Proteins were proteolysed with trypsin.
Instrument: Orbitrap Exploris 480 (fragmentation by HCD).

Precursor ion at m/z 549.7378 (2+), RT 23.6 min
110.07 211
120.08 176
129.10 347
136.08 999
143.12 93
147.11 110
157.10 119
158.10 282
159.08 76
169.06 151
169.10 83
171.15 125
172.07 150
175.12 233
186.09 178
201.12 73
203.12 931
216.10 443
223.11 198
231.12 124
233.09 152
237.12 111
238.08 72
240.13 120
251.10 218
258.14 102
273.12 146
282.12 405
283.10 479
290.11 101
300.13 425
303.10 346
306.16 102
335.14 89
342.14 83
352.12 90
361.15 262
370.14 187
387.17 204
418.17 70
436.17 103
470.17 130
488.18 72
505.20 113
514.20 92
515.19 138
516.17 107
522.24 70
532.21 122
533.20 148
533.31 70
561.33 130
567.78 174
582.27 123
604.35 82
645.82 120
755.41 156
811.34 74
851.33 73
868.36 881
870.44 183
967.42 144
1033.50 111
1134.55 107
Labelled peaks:
- a2, 203.12
- y7, 868.36
- y1, 175.12
- imm(F), 120.08
- y8, 967.42
- b2, 231.12
- y4, 582.27
- y2, 306.16
- y6, 811.34
- y7-NH3, 851.33
- y3-NH3, 418.17
What it could be:
1) MVGNDFEMR (99%)
Modified residues: none
Share of listed intensity explained: 24%
Backbone bonds with an ion: 6 of 8
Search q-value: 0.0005
Stretches of unproven order: N4-D5, F6-E7